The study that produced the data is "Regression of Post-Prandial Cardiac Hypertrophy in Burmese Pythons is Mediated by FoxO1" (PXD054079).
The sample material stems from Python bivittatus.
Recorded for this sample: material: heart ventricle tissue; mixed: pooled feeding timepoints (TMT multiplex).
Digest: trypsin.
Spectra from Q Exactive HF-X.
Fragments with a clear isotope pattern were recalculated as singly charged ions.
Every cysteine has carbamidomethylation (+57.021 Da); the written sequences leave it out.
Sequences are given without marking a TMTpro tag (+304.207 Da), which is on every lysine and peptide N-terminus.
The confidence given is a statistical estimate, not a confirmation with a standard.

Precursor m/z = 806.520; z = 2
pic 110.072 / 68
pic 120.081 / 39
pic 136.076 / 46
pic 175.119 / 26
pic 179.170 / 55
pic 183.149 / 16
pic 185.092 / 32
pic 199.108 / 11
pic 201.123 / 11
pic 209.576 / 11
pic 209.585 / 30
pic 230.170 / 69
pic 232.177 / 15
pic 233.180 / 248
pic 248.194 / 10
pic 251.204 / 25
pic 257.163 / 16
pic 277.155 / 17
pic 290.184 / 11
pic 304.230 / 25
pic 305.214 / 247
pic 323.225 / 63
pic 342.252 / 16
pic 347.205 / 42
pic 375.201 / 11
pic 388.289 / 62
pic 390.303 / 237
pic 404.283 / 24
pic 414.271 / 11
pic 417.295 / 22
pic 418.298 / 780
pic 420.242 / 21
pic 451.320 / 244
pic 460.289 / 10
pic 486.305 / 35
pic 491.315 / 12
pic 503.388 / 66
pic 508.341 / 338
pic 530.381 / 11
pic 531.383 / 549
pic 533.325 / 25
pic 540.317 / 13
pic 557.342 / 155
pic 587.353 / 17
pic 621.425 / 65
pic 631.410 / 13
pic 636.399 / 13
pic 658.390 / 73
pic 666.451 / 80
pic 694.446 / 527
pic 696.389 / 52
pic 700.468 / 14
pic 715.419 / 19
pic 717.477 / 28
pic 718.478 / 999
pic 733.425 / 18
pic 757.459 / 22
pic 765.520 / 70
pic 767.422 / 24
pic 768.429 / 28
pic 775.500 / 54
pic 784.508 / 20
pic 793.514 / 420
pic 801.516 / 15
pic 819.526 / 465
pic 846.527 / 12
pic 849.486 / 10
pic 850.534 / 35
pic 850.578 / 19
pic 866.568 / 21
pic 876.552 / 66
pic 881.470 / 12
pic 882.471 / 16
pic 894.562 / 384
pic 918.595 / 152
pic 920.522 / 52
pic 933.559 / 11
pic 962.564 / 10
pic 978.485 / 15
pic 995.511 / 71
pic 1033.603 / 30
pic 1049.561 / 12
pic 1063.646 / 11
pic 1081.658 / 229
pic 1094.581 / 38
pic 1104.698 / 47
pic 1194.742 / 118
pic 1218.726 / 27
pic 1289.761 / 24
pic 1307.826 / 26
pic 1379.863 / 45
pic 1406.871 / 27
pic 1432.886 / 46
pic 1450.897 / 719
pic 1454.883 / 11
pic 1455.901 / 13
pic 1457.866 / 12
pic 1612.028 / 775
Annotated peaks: y1 = 451.320, y2 = 508.341, y3 = 621.425, y4 = 718.478, y5 = 819.526, y6 = 918.595, y7 = 1081.658, y8 = 1194.742, b1 = 418.298, b2 = 531.383, b3 = 694.446, b4 = 793.514, b5 = 894.562, b7 = 1104.698, y2-NH3 = 491.315, y4-H2O = 700.468, y5-H2O = 801.516, y7-H2O = 1063.646, b4-H2O = 775.500, b5-H2O = 876.552, a1 = 390.303, a2 = 503.388, a3 = 666.451, a4 = 765.520, a5 = 866.568, parent = 1612.028, internal TP = 199.108, internal VT = 201.123, internal IY = 277.155, imm. Y = 136.076, whole tag = 305.214
Possible identities:
1) LIYVTPLGK, 99%
Calculated monoisotopic mass: 1611.0257 Da
Share of listed intensity explained: 71%
Protein: Tenascin (TNC, A0A9F5MYA5)
Residues: 1080-1088
Protein's organism: Python bivittatus
Neutral mass: 1611.025 Da